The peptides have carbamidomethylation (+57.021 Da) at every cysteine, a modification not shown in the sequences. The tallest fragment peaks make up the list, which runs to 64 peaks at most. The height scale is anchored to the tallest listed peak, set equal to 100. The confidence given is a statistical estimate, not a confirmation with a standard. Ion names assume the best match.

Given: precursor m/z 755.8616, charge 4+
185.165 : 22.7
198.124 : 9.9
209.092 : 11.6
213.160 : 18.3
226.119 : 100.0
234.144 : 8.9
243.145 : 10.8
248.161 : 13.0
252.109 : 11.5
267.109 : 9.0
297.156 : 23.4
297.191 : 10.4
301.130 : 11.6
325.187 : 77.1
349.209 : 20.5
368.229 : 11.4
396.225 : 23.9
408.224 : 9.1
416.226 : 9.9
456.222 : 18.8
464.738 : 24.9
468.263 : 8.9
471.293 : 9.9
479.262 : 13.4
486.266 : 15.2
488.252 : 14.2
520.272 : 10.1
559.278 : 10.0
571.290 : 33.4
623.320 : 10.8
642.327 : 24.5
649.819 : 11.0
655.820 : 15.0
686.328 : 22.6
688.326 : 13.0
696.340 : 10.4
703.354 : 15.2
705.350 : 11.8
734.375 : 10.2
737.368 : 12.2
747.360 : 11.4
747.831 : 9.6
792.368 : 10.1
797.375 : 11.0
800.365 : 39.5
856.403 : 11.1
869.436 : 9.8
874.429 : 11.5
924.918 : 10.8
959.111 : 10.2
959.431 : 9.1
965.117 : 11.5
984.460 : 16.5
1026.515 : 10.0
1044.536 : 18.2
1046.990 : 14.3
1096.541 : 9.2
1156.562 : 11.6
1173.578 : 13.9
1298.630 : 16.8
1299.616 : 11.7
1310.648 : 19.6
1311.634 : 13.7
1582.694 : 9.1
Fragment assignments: y2 248.16 | y3 349.21 | y4 486.27 | y5 623.32 | y6 737.37 | y7 874.43 | y9 1044.54 | y10 1173.58 | y11 1310.65 | y11 2+ 655.82 | y12 2+ 705.35 | y18 2+ 1046.99 | b2 243.15 | b7 2+ 464.74 | y4-H2O 468.26 | y7-H2O 856.40 | y9-H2O 1026.52 | y10-NH3 1156.56 | y12-H2O 2+ 696.34 | b2-NH3 226.12 | b7-NH3 2+ 456.22 | b12-H2O 2+ 747.83
Proposed sequence: KNWVERN[Deamidated]SYSCSVVHEGLHNHHTTK (prob. 0.50); else KNWVER[Deamidated]NSYSCSVVHEGLHNHHTTK (prob. 0.40)
Same sequence; the site is what is uncertain.
Measured neutral mass: 3019.417 Da

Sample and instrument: The proteins had been digested by trypsin. Instrument and fragmentation method: Q Exactive, HCD.